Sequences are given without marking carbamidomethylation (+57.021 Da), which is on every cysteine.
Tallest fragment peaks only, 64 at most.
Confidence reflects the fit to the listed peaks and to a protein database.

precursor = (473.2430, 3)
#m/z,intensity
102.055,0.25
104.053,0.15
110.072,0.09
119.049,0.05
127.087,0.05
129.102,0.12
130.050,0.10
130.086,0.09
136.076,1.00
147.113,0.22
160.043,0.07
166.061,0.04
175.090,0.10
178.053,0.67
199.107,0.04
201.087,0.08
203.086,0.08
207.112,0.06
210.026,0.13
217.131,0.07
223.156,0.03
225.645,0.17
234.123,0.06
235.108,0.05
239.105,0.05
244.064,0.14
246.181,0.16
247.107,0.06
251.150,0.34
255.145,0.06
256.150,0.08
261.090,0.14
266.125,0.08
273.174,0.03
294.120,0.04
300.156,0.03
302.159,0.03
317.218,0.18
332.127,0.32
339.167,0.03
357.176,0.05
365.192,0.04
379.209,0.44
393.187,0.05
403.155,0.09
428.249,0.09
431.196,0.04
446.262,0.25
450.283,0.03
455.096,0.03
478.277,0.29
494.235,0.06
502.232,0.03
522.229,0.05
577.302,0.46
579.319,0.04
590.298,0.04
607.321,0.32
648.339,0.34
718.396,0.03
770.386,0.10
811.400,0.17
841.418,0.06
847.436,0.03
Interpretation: LHQVEYAMEAVK
Assignment confidence: 99%
Calculated monoisotopic mass: 1416.7071 Da | Precursor error: +0.0 ppm | Stretches of unproven order: L1-H2
Fragment annotation: 147.113 y1+, 246.181 y2+, 317.218 y3+, 446.262 y4+, 577.302 y5+, 648.339 y6+, 811.400 y7+, 251.150 b2+, 379.209 b3+, 478.277 b4+, 607.321 b5+, 770.386 b6+, 841.418 b7+, 129.102 y1-H2O+, 130.086 y1-NH3+, 428.249 y4-H2O+, 590.298 b5-NH3+, 223.156 a2+, 450.283 a4+, 175.090 int. AM-CO, 201.087 int. EA, 203.086 int. AM, 207.112 int. YA-CO, 235.108 int. YA, 261.090 int. ME, 266.125 int. HQ, 300.156 int. EAV, 332.127 int. AME, 339.167 int. QVE-H2O, 357.176 int. QVE, 365.192 int. HQV, 431.196 int. MEAV, 494.235 int. HQVE, 102.055 imm. E, 104.053 imm. M, 110.072 imm. H, 136.076 imm. Y

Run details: Digestion of the proteins employed trypsin. The peptide ions were fragmented by HCD; the mass spectrometer was Q Exactive.